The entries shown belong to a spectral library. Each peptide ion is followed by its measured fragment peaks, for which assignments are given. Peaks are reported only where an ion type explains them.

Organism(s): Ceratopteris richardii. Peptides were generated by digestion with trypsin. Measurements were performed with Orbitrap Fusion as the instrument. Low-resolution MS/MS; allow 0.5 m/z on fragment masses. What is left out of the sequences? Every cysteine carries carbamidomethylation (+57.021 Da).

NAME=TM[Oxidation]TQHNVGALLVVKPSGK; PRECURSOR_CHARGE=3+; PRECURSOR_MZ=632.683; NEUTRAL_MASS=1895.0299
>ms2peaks
204.17 = 20 y2
388.20 = 28 y4
516.49 = 63 y5 or y15³⁺
525.96 = 100 y11-H2O²⁺
544.16 = 62 y16-H2O³⁺
615.37 = 98 y6 or b5
714.44 = 78 y7
715.48 = 32 y7+i
824.62 = 61 y16²⁺
827.47 = 57 y8
956.38 = 33 b9
957.41 = 16 b9+i
1069.54 = 32 b10
1070.60 = 14 b10+i
END
Est. probability: 99%

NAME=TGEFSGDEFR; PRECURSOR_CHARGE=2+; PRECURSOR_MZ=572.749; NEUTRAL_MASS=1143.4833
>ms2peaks
288.17 = 22 b3
322.19 = 9 y2
435.11 = 18 b4
451.30 = 9 y3
504.20 = 6 b5-H2O
522.36 = 14 b5 or y9²⁺
563.51 = 100 precursor-H2O²⁺
566.15 = 19 y4
623.19 = 29 y5
624.30 = 10 y5+i
692.26 = 7 y6-H2O
710.30 = 55 y6
711.29 = 13 y6+i
857.45 = 54 y7
858.36 = 17 y7+i
END
Est. probability: 99%

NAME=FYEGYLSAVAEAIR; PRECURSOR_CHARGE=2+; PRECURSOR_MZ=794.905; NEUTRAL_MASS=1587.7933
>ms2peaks
488.25 = 18 y4
559.19 = 24 y5
658.35 = 16 y6
729.42 = 23 y7
773.21 = 30 b6
785.49 = 100 precursor-H2O²⁺
816.44 = 32 y8
913.37 = 10 b8-H2O
929.61 = 34 y9
1030.48 = 13 b9
1149.65 = 13 y11
1301.65 = 10 b12
1414.67 = 10 b13
END
Est. probability: 99%